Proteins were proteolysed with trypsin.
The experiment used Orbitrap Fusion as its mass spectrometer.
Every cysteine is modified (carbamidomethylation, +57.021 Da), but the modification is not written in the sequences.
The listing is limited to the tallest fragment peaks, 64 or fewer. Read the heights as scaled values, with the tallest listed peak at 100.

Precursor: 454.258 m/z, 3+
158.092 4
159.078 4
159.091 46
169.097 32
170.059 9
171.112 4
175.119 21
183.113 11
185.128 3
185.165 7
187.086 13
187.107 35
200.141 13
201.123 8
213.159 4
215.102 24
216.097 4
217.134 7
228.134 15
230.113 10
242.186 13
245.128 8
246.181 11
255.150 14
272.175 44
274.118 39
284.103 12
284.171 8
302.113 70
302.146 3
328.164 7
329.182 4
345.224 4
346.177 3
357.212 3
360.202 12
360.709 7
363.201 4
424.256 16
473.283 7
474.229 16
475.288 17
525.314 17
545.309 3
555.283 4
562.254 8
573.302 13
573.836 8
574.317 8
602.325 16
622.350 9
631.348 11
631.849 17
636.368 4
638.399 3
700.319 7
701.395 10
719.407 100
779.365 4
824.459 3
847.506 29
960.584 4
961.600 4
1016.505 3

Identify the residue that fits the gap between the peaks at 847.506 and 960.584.
The peaks are 113.078 apart, matching leucine or isoleucine (L/I) with residue mass 113.084.

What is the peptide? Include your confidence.
- VDWIKPFTQVK	99%

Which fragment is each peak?
246.181 y2 | 475.288 y4 | 622.350 y5 | 719.407 y6 | 360.202 y6²⁺ | 847.506 y7 | 424.256 y7²⁺ | 960.584 y8 | 573.836 y9²⁺ | 631.348 y10²⁺ | 215.102 b2 | 357.212 y3-NH3 | 701.395 y6-H2O | 187.107 a2 | 328.164 int(PFT-H2O) | 329.182 int(TQV) | 346.177 int(PFT) | 525.314 int(WIKP) | 573.302 int(PFTQV) | 159.091 immonium W

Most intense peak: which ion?
The signal at m/z 719.407 corresponds to y6, namely the last 6 residues (PFTQVK), charge 1+.

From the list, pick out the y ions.
y2, y4, y5, y6, y7, y8, y9 and y10.